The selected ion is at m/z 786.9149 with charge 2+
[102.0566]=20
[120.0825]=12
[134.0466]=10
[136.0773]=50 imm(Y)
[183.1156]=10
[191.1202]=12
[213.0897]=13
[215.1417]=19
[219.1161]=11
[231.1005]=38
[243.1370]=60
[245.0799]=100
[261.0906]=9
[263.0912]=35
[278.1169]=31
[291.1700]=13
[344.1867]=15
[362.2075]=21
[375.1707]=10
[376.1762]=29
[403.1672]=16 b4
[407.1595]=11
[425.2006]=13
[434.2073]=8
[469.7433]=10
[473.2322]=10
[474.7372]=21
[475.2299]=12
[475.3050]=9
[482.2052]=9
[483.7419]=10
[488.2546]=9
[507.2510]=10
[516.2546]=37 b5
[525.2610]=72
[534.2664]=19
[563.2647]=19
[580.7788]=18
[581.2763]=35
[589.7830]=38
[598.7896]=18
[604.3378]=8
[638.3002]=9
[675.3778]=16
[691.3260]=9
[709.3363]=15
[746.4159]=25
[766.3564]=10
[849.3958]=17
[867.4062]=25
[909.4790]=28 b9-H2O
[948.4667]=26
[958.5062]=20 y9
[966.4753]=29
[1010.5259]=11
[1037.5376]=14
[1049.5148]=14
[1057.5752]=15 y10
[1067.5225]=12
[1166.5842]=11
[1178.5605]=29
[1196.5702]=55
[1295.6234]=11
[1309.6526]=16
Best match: [-17.0265]-QGAYIVGVRPGDETK
Probability: 60%

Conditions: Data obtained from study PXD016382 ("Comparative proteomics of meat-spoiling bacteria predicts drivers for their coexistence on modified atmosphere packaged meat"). Sample conditions: material: bacterial cells; medium: meat simulation medium; time: exponential growth phase. Proteins were subjected to digestion with trypsin. Note that the data were acquired on Q Exactive HF-X with HCD fragmentation.